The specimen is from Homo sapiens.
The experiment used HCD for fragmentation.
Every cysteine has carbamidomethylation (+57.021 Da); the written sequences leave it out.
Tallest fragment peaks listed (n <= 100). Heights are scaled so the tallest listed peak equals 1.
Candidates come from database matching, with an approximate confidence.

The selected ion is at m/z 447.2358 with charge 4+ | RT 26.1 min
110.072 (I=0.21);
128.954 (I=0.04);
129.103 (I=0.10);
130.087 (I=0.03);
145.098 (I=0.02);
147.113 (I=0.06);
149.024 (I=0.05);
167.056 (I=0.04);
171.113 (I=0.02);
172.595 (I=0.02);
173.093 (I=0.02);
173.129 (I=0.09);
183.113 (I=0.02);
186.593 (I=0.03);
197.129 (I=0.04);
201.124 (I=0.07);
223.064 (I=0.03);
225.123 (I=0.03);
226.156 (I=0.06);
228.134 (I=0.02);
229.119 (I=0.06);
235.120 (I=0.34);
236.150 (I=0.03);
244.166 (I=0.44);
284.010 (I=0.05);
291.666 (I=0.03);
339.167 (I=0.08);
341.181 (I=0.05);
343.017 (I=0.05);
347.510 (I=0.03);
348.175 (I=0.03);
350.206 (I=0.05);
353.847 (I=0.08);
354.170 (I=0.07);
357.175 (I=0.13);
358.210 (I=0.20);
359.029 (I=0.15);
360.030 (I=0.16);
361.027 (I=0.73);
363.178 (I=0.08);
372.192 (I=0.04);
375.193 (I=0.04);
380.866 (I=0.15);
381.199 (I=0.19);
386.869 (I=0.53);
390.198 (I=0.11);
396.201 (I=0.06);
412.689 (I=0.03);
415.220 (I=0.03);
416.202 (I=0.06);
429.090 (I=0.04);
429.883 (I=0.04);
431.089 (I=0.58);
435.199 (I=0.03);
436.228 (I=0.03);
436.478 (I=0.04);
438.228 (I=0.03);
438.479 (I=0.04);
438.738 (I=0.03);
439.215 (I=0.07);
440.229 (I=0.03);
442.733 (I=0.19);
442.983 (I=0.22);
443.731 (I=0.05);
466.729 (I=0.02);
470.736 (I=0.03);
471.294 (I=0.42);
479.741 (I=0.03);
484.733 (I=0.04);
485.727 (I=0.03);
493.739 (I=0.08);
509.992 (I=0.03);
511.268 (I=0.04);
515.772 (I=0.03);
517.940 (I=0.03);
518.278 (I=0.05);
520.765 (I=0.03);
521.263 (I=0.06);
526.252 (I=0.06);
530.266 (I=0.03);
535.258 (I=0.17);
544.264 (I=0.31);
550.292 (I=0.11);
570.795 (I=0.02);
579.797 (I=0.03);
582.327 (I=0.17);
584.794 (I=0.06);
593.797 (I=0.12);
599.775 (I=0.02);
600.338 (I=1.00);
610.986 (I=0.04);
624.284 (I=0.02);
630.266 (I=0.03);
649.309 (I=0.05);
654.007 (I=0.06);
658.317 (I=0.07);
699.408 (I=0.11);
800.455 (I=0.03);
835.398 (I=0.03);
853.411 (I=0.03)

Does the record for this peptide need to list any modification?
The answer is no.

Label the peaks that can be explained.
mz,ion
147.113,y1+
244.166,y2+
358.210,y3+
471.294,y4+
236.150,y4++
600.338,y5+
699.408,y6+
350.206,y6++
800.455,y7+
517.940,y13+++
550.292,y14+++
235.120,b2+
186.593,b3++
630.266,b5+
493.739,b8++
544.264,b9++
363.178,b9+++
593.797,b10++
396.201,b10+++
658.317,b11++
439.215,b11+++
129.103,y1-H2O+
130.087,y1-NH3+
226.156,y2-H2O+
341.181,y3-NH3+
582.327,y5-H2O+
291.666,y5-H2O++
354.170,b3-H2O+
484.733,b8-H2O++
535.258,b9-H2O++
584.794,b10-H2O++
649.309,b11-H2O++
442.733,precursor-H2O++++
173.129,int. TV-CO
183.113,int. TV-H2O
201.124,int. TV
228.134,int. IN
229.119,int. VE
339.167,int. EIN-H2O
357.175,int. EIN
110.072,immonium H
442.983,precursor-H2O++++ iso1
518.278,y13+++ iso1

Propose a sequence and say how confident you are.
HPHEEKVETVEINPK
Posterior probability: 0.99

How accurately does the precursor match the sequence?
theoretical_mz=447.2337; error=+4.7 ppm.

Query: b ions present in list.
b2, b3, b5, b8, b9, b10 and b11.

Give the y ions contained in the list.
y1, y2, y3, y4, y5, y6, y7, y13 and y14.